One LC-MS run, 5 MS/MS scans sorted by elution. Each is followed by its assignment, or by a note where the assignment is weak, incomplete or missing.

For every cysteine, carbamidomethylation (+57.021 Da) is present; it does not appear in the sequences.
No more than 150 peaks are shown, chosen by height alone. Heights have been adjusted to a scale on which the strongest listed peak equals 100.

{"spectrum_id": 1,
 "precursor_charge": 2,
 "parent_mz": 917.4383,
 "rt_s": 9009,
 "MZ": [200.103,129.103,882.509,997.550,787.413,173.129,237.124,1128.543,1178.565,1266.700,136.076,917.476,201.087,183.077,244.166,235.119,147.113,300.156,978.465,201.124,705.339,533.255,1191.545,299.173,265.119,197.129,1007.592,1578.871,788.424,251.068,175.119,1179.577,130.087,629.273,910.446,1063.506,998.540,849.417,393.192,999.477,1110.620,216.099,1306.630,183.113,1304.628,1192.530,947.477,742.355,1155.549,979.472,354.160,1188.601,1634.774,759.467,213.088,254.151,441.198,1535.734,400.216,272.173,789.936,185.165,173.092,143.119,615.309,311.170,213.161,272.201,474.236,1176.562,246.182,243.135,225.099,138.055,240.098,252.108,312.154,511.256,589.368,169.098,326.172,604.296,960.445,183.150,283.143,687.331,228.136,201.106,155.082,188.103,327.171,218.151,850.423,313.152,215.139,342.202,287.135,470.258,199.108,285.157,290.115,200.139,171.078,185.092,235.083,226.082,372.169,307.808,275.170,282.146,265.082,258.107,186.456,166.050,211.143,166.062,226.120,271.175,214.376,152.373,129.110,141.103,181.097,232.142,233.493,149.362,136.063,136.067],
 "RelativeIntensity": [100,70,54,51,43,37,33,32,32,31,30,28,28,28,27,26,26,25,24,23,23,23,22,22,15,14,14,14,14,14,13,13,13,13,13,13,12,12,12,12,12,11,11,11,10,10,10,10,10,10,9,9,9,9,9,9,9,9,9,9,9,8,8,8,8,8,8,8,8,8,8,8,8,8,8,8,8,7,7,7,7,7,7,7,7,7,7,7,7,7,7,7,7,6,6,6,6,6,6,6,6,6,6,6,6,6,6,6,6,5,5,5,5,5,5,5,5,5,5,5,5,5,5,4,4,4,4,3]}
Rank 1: AQVTELEDELTAAEDAK picked at isotope +1
P(correct): 90%
PTMs: none; Calculated mass: 1831.8687 Da; Source protein: Myosin-14 (MYH14, Q7Z406); Observed mass: 1832.862 Da (M+1 peak); Residues the ladder does not order: A1-Q2, E7-D8, E9-L10, A13-D15
Matched peaks:
y(1): 147.113
y(2): 218.151
y(5): 533.255
y(6): 604.296
y(7): 705.339
y(9): 947.477
y(9)++: 474.236
y(11): 1191.545
y(12): 1304.628
b(2): 200.103
b(3): 299.173
b(4): 400.216
b(10): 1128.543
y(1)-H2O: 129.103
y(1)-NH3: 130.087
y(2)-H2O: 200.139
y(2)-NH3: 201.124
y(7)-H2O: 687.331
b(2)-NH3: 183.077
b(3)-NH3: 282.146
b(5)-H2O: 511.256
a(3): 271.175
b(2) M+1: 201.106

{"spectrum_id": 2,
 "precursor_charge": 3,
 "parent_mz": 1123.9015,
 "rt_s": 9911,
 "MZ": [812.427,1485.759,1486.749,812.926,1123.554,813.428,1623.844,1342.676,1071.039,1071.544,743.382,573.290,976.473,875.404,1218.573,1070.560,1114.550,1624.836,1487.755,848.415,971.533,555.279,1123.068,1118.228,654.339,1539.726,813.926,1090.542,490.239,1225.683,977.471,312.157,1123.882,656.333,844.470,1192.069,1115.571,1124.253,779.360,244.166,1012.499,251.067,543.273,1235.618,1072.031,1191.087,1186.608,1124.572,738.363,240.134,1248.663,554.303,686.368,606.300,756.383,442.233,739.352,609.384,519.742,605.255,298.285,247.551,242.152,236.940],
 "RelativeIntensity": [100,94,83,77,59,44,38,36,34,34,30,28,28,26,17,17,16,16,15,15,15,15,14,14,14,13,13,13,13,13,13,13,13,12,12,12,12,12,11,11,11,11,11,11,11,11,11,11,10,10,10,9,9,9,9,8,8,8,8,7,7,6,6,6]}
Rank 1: VTEKDIWVQEPESKDVPAVEITHTFWER picked at isotope +1
P(correct): 85%
Alternatives: something unlisted, 15%
PTMs: none; Calculated mass: 3367.6725 Da; Source protein: Amine oxidase [flavin-containing] A (MAOA, P21397); Observed mass: 3368.683 Da (M+1 peak); Residues the ladder does not order: T2-D5, W7-V8, Q9-E10, P11-V16, P17-V19, E20-I21, T24-F25, W26-R28
Matched peaks:
y(3): 490.239
y(5): 738.363
y(6): 875.404
y(7): 976.473
y(9): 1218.573
y(12): 1485.759
y(12)++: 743.382
y(18)++: 1071.039
y(27)+++: 1090.542
b(5): 573.290
b(6): 686.368
b(8): 971.533
y(20)-NH3++: 1191.087
b(3)-H2O: 312.157
b(5)-H2O: 555.279
b(10)-NH3++: 606.300
b(11)-H2O++: 654.339
int(PESK): 442.233
y(7) M+1: 977.471
y(18)++ M+1: 1071.544

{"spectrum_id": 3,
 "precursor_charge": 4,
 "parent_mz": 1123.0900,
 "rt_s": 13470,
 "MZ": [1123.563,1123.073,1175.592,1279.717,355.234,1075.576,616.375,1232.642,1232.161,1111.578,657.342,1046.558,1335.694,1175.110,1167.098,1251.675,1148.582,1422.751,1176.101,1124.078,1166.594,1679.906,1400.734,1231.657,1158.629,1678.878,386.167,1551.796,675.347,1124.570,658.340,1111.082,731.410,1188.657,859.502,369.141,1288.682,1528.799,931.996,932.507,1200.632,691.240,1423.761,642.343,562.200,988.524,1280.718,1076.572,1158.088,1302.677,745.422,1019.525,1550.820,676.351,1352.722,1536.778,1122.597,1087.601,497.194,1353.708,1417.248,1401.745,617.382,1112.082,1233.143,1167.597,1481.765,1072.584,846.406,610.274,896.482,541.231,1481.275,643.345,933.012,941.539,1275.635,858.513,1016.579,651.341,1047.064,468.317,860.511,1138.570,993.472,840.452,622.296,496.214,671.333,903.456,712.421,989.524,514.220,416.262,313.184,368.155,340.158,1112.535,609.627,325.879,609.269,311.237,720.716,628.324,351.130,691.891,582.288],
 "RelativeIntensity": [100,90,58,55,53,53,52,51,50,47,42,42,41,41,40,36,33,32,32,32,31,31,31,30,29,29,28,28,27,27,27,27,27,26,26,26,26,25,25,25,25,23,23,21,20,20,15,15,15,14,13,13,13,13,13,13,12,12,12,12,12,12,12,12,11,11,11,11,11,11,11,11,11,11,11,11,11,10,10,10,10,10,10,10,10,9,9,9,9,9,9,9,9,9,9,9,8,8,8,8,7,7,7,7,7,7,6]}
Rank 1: LLQLKSEEMQTVQQEQLLQETQALQQSFLSEKDSLLQR picked at isotope +1
P(correct): 55%
Alternatives: LLQLKSEEMQTVQQEQ(deam)LLQETQALQQSFLSEKDSLLQR, 15%; LLQLKSEEMQTVQQEQLLQ(deam)ETQALQQSFLSEKDSLLQR, 15%; something unlisted, 15%
Source protein: Plectin (PLEC, Q15149); Observed mass: 4488.331 Da (M+1 peak)
Matched peaks (top candidate):
y(3): 416.262
y(5): 616.375
y(6): 731.410
y(7): 859.502
y(9): 1075.576
y(10): 1188.657
y(12): 1422.751
y(13): 1550.820
y(14): 1678.878
y(15)++: 896.482
y(16)++: 931.996
y(18)++: 1046.558
y(19)++: 1111.082
y(20)++: 1175.110
y(21)++: 1231.657
b(3): 355.234
b(4): 468.317
b(8): 941.539
b(9): 1072.584
b(10): 1200.632
b(11)++: 651.341
b(12): 1400.734
b(13): 1528.799
y(20)-NH3++: 1166.594
b(11)-H2O++: 642.343
int(QQE-H2O): 368.155
int(QQE): 386.167
y(5) M+1: 617.382
y(7) M+1: 860.511
y(18)++ M+1: 1047.064
y(9) M+1: 1076.572
y(19)++ M+1: 1111.578
y(19)++ M+2: 1112.082
y(20)-NH3++ M+1: 1167.098
y(20)-NH3++ M+2: 1167.597
y(21)++ M+1: 1232.161
b(12) M+1: 1401.745
y(12) M+1: 1423.761

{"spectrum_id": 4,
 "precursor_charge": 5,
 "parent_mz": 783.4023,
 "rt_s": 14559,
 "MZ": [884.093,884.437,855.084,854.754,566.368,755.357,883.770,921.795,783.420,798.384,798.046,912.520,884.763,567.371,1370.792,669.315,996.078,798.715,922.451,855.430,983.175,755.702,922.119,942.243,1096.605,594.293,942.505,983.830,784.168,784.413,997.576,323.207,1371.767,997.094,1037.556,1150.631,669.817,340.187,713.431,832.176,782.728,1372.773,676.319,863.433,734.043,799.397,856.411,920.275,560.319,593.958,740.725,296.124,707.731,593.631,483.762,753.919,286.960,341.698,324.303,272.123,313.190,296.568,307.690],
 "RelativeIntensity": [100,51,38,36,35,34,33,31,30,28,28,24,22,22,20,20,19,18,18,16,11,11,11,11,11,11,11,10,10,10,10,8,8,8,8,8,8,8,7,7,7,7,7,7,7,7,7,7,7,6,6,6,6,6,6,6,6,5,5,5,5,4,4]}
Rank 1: FGAQLAHIQALISGIEAQLGDVRADSERQNQEYQR picked at isotope +1
P(correct): 85%
Alternatives: something unlisted, 15%
PTMs: none; Calculated mass: 3910.9674 Da; Source protein: Keratin, type I cytoskeletal 19 (KRT19, P08727); Observed mass: 3911.975 Da (M+1 peak); Residues the ladder does not order: F1-Q9, G14-I15, E16-D21, V22-D25, S26-R28, Q29-R35
Matched peaks:
y(10)++: 669.315
y(14)+++: 593.631
y(20)+++: 798.046
y(22)+++: 854.754
y(23)+++: 883.770
b(9)++: 483.762
b(10): 1037.556
b(11): 1150.631
b(28)+++: 983.175
int(GDV): 272.123
int(AQL): 313.190
y(10)++ M+1: 669.817
y(20)+++ M+1: 798.384
y(20)+++ M+2: 798.715
y(22)+++ M+1: 855.084

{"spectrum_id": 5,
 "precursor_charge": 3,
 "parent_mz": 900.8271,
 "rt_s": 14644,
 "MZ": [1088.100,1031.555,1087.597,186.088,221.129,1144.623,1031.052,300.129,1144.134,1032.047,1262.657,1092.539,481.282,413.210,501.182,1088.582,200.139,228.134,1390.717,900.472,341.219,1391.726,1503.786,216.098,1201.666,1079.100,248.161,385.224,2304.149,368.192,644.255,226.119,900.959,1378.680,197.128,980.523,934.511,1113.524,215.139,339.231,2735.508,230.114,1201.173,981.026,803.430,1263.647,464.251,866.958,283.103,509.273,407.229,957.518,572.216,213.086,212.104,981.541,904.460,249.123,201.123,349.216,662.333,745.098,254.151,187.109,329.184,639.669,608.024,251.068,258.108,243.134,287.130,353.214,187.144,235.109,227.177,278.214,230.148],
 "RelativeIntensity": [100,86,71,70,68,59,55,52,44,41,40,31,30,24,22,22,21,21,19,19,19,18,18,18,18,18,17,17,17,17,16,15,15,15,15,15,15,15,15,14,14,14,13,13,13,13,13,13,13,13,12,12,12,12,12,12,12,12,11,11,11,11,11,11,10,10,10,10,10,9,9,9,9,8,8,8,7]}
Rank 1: GQNLLLTNLQTIQGILERSETETK picked at isotope +1
P(correct): 90%
PTMs: none; Calculated mass: 2698.4501 Da; Source protein: Nucleoprotein TPR (TPR, P12270); Observed mass: 2699.459 Da (M+1 peak); Residues the ladder does not order: G1-Q2, N8-L9, Q10-T11, G14-I15, L16-E22, T23-K24
Matched peaks:
y(2): 248.161
y(9): 1092.539
y(11): 1262.657
y(12): 1390.717
y(13): 1503.786
y(15)++: 866.958
y(17)++: 980.523
y(18)++: 1031.052
y(19)++: 1087.597
y(20)++: 1144.134
b(2): 186.088
b(3): 300.129
b(4): 413.210
y(2)-H2O: 230.148
b(3)-NH3: 283.103
b(5)-NH3: 509.273
int(LTN): 329.184
int(NLL): 341.219
y(17)++ M+1: 981.026
y(18)++ M+1: 1031.555
y(19)++ M+1: 1088.100
y(12) M+1: 1391.726

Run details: Species: Homo sapiens. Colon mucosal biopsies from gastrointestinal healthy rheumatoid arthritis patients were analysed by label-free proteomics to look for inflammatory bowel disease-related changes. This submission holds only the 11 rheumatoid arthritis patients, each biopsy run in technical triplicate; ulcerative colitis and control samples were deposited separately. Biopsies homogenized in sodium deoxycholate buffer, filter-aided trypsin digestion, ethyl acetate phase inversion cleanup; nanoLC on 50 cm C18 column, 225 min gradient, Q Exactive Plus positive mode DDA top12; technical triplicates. Sample conditions: material: colon mucosa biopsy; clinical group: rheumatoid arthritis, gastrointestinal healthy; method: label-free LC-MS/MS, Q Exactive Plus, positive DDA. The digest was prepared with trypsin. Fragmentation by HCD.